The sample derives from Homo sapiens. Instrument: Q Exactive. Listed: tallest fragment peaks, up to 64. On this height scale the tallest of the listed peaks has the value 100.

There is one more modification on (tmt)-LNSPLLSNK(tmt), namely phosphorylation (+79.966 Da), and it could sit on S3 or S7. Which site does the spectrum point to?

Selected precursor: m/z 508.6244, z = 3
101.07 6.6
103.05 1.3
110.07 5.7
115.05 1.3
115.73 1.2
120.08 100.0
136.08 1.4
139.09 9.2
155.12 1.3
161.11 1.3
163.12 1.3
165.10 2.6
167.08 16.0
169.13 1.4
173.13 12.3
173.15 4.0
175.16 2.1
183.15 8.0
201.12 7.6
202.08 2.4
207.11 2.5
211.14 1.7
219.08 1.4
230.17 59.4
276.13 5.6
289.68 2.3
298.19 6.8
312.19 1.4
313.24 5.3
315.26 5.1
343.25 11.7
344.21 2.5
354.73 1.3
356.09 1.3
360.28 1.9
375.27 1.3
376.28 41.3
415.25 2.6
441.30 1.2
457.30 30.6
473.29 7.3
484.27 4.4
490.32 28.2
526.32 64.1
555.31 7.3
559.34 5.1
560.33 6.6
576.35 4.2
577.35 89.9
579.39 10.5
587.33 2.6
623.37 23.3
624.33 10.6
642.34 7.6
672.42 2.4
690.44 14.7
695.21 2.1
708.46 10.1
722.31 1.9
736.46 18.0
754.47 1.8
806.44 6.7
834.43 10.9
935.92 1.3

It sits on S3: (tmt)-LNS(ph)PLLSNK(tmt). The site that agrees with y3 at 577.35, y4 at 690.44 and b5 at 834.43 is S3 and not S7.

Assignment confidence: 0.99
Fragment matches:
internal LS-CO 173.13
internal PL-CO 183.15
internal LS 201.12
internal SN 202.08
internal PL 211.14
tag ion 230.17
a1 315.26
b1 343.25
y1 376.28
b2 457.30
y2-NH3 473.29
y2 490.32
b3-H3PO4 526.32
y3-H2O 559.34
y3-NH3 560.33
y3 577.35
b4-H3PO4 623.37
y4-H2O 672.42
y4 690.44
b5-H3PO4 736.46
a5 806.44
b5 834.43